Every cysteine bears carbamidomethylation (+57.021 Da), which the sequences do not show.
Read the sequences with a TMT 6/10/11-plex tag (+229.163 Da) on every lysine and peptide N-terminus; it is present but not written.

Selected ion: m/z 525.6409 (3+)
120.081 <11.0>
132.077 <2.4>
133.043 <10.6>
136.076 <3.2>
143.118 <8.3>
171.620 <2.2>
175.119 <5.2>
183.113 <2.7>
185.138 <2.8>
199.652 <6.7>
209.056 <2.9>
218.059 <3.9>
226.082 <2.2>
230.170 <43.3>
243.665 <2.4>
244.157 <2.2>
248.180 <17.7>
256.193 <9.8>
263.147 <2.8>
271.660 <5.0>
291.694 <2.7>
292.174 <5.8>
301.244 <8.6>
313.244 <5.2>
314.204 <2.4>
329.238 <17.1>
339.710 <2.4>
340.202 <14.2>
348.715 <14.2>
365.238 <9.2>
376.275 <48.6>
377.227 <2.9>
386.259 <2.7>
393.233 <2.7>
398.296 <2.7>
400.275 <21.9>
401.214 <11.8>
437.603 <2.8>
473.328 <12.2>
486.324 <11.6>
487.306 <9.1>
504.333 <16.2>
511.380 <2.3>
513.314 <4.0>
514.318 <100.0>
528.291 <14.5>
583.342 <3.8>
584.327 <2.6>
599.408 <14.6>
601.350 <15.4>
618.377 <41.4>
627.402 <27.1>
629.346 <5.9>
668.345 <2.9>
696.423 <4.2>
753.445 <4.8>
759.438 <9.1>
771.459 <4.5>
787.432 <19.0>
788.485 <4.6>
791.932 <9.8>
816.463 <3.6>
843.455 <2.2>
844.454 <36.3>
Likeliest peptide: VANLCGINQK
Confidence in the match: 99%
Mods: only the fixed ones
Elemental formula: C62[13C]8H121N17[15N]2O19S
Order not shown by the fragments: none
Matched peaks:
- C(cam) immonium, 133.043
- internal CG, 218.059
- intact tag, 230.170
- y2-NH3++, 244.157
- a1+, 301.244
- b1+, 329.238
- y1+, 376.275
- b2+, 400.275
- a3+, 486.324
- y2-NH3+, 487.306
- y2+, 504.333
- b3+, 514.318
- a4+, 599.408
- y3-NH3+, 601.350
- y3+, 618.377
- b4+, 627.402
- a5+, 759.438
- y5-NH3+, 771.459
- b5+, 787.432
- y5+, 788.485
- a6+, 816.463
- b6+, 844.454

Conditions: Material from Homo sapiens was analysed. The sample: material: lung tissue; clinical group: never-smoker lung adenocarcinoma without EGFR or ALK alteration; extract: tryptic peptides, high-pH reversed-phase fraction, global proteome; fraction: 17. Proteins were proteolysed with trypsin. Instrument: Q Exactive, HCD.